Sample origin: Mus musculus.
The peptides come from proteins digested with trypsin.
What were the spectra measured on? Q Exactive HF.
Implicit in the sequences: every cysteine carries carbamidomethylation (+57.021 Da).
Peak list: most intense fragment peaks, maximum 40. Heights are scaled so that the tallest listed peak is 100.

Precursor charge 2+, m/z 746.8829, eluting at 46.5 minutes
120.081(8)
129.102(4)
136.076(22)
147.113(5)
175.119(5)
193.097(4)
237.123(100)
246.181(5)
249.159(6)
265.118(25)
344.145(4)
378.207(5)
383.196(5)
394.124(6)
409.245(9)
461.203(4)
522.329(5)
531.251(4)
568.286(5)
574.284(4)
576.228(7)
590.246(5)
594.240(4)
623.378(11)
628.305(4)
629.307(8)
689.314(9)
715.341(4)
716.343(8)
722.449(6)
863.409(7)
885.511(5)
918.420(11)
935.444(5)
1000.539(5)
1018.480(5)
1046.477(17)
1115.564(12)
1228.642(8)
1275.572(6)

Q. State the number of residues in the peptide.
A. Length: 12 residues.

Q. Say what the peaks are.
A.
147.113	y1 +K
246.181	y2 +V
409.245	y3 +Y
522.329	y4 +L
623.378	y5 +T
722.449	y6 +V
885.511	y7 +Y
1000.539	y8 +D
1115.564	y9 +D
1228.642	y10 +I
265.118	b2 +TY
378.207	b3 +I
129.102	y1-H2O
590.246	b5-H2O
237.123	a2
344.145	internal-IDD
394.124	internal-DDY
136.076	Imm-Y

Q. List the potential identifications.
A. {"TYIDDYVTLYVK": "firm, 99%"}

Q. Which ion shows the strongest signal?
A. The peak at m/z 237.123 is assigned to a2, which represents the first 2 residues (TY), charge 1+, minus CO.

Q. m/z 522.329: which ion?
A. That peak, m/z 522.329, is y4: the last 4 residues (LYVK), charge 1+.

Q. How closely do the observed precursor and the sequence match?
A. By calculation the m/z is 746.8821, which means an error of +1.0 ppm.

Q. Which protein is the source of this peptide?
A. Beta-mannosidase (Manba, Q8K2I4), residues 476 to 487.